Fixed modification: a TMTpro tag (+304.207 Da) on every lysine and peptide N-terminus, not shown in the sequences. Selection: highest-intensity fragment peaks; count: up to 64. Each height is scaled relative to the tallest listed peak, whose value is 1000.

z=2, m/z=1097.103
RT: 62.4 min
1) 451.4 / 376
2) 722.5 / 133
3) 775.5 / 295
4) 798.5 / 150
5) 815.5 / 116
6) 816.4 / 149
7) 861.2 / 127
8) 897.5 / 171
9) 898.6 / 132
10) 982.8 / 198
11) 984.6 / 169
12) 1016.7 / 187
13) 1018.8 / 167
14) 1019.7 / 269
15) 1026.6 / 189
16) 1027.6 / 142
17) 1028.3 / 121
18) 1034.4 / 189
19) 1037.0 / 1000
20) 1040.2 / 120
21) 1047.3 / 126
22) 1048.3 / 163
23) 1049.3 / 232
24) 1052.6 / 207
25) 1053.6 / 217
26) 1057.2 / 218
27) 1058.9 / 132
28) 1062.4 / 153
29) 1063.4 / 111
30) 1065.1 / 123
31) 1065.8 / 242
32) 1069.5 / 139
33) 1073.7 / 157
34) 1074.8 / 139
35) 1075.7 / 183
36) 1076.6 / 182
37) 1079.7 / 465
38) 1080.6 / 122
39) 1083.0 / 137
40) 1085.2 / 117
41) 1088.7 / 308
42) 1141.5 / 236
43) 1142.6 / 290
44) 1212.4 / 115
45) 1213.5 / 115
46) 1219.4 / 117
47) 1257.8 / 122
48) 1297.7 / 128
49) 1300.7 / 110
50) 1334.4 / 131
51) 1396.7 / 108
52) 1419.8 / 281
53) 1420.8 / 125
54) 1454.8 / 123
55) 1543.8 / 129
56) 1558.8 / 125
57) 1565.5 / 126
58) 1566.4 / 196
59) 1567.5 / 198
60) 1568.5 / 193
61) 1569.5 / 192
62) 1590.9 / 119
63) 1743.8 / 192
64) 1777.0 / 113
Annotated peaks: y1 +K = 451.4, y4 +SAL = 722.5, y8 = 1052.6, b4 = 798.5, b5 +V = 897.5, b6 +E = 1026.6, b7 +D = 1141.5, b8 +A = 1212.4, b12 = 1558.8, y5-H2O = 775.5, b11-NH3 = 1454.8, b6 isotope = 1027.6
Peptide: AQFFVEDASTASALK (high)
Modified residues: only the fixed ones | Elemental formula: C87[13C]14H159N19[15N]4O30 | Matched intensity: 19% | Bonds covered: 8 of 14 | Source protein: Nuclear RNA export factor 1 (NXF1, Q9UBU9) | Position in protein: 159-173

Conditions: The sample was prepared from Homo sapiens. Experimental condition: strain: HEK293T; material: cultured cells; extract: AHA-labelled newly synthesized proteins, streptavidin enrichment. The sample was digested using trypsin. The spectra come from Orbitrap Fusion Lumos, and fragmentation was by CID. Fragment masses are of low resolution, good to about 0.5 m/z.